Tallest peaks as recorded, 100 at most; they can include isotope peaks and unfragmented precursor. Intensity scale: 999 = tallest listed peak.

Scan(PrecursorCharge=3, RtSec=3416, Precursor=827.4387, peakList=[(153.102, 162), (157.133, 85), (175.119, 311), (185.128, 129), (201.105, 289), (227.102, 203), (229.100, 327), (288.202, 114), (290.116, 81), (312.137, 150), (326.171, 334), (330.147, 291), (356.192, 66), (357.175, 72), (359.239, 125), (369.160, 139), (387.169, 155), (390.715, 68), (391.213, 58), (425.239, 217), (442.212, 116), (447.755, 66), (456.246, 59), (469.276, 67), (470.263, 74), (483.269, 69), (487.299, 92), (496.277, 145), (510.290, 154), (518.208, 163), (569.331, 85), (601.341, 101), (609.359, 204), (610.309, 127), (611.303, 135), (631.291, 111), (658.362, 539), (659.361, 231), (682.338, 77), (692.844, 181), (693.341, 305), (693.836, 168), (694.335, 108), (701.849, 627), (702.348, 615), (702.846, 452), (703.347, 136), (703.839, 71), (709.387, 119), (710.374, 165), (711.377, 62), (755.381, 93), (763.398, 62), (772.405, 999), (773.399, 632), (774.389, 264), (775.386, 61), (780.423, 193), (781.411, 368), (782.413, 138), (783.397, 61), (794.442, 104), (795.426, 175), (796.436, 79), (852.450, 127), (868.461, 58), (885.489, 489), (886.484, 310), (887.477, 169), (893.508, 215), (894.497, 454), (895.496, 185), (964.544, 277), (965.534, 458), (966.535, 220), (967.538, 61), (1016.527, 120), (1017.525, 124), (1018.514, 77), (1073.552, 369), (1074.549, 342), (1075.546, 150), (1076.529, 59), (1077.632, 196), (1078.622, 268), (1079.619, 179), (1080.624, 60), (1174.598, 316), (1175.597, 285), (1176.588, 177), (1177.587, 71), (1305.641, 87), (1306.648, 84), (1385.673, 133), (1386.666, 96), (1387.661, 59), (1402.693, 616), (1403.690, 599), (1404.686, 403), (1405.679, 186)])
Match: IAPEVVGQVAIPMTGMINGNQAIR at M+1 0.55; alternatively IAPEVVGQ(deam)VAIPMTGMINGNQAIR 0.35
Protein: Bcl-2-like protein 15 (BCL2L15, Q5TBC7)
Position in protein: 126-149
Fragment annotation, assuming the first:
y1 175.119
y2 288.202
y3 359.239
y4 487.299
y5 601.341
y6 658.362
y7 772.405
y8 885.489
y9 1016.527
y10 1073.552
y11 1174.598
y12 1305.641
y13 1402.693
y13 2+ 701.849
b2 185.128
b5 510.290
b6 609.359
b8 794.442
b9 893.508
b10 964.544
b11 1077.632
y7-NH3 755.381
y8-NH3 868.461
y13-NH3 1385.673
y13-H2O 2+ 692.844
y13-NH3 2+ 693.341
a2 157.133
int. PM-CO 201.105
int. PE 227.102
int. PM 229.100
int. MTG 290.116
int. PMT-H2O 312.137
int. PEV 326.171
int. PMT 330.147
int. GQVA 356.192
int. PMTG 387.169
int. PEVV 425.239
int. PMTGM 518.208
int. PMTGMI 631.291
y6 isotope 659.361
y13-NH3 2+ isotope 693.836
y13-NH3 2+ 2nd isotope 694.335
y13 2+ isotope 702.348
y13 2+ 2nd isotope 702.846
y13 2+ 3rd isotope 703.347
y8 isotope 886.484
y9 isotope 1017.525
y10 isotope 1074.549
y10 2nd isotope 1075.546
y11 isotope 1175.597
y12 isotope 1306.648
y13-NH3 isotope 1386.666
y13-NH3 2nd isotope 1387.661
y13 isotope 1403.690
y13 2nd isotope 1404.686
y13 3rd isotope 1405.679

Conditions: The sample was taken from Homo sapiens. Fragmentation used: HCD.